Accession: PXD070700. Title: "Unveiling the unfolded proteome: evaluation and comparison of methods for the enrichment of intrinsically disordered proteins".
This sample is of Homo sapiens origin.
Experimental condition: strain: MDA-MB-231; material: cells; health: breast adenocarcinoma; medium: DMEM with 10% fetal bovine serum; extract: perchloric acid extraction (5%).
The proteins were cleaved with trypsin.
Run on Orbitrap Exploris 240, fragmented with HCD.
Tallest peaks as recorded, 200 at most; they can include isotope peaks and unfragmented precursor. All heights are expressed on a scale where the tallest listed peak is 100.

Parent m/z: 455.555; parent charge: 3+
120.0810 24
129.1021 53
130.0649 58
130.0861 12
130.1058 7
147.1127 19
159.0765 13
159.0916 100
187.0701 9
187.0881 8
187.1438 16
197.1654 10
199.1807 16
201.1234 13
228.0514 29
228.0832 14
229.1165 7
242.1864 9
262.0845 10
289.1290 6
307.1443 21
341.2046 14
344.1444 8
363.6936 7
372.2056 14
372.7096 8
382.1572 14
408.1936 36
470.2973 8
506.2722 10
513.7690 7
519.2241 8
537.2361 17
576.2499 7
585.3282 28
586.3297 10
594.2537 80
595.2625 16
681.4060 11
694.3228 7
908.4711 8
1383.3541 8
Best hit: KILDDWGETC(+57.02)K (0.99)
Mods: carbamidomethylation on C10; Formula: C59H93N15O20S; Calculated mass: 1363.6442 Da; Backbone bonds with an ion: 8 of 10; Observed mass: 1363.643 Da; Order not shown by the fragments: K1-I2, L3-D4
Ions assigned:
* 129.1021 = y1-18
* 130.0861 = y1-17
* 130.1058 = y1-18 M+1
* 147.1127 = y1
* 159.0765 = int. GE-28
* 159.0916 = immonium W
* 187.0701 = int. GE
* 201.1234 = int. LD-28
* 229.1165 = int. LD
* 242.1864 = b2
* 262.0845 = int. TC(+57.02)
* 307.1443 = y2
* 344.1444 = int. LDD
* 382.1572 = y6-17^2+
* 408.1936 = y3
* 470.2973 = b4
* 519.2241 = y4-18
* 537.2361 = y4
* 576.2499 = y5-18
* 585.3282 = b5
* 586.3297 = b5 M+1
* 594.2537 = y5
* 595.2625 = y5 M+1